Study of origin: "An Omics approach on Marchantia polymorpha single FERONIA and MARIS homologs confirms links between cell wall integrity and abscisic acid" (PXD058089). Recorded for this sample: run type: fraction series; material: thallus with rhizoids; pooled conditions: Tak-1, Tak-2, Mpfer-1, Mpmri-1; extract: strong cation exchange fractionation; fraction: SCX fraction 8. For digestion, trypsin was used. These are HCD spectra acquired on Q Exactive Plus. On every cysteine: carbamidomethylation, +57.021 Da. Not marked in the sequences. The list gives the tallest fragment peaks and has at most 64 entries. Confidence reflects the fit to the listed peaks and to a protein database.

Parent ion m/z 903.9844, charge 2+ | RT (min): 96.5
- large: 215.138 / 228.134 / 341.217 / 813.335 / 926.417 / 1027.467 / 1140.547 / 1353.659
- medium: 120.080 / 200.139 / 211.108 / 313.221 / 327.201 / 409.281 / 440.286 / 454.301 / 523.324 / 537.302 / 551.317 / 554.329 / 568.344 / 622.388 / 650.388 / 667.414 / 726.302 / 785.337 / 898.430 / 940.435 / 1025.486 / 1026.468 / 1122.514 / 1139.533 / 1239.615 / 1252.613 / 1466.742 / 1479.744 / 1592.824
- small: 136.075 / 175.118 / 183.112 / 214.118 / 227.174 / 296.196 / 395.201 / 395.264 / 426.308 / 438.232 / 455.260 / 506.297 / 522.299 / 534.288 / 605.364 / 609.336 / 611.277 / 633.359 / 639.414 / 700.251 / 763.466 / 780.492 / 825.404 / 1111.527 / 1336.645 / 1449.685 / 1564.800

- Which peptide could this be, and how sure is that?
  1. LNILNVLSDTDSHGLPV, probability 99%

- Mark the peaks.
  y2 = 215.138; y5 = 522.299; y6 = 609.336; y8 = 825.404; y9 = 940.435; y10 = 1027.467; y11 = 1140.547; y12 = 1239.615; y13 = 1353.659; y14 = 1466.742; b2 = 228.134; b3 = 341.217; b4 = 454.301; b5 = 568.344; b6 = 667.414; b7 = 780.492; b14 = 1479.744; b15 = 1592.824; y13-NH3 = 1336.645; b2-NH3 = 211.108; b5-NH3 = 551.317; b6-NH3 = 650.388; b7-NH3 = 763.466; a2 = 200.139; a3 = 313.221; a4 = 426.308; a6 = 639.414; int. NV = 214.118; int. IL = 227.174; int. LNV = 327.201; int. SHGL = 395.201; int. ILNV = 440.286; int. NILN = 455.260

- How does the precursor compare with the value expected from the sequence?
  Error in ppm: +1.1 (calculated m/z 903.9834).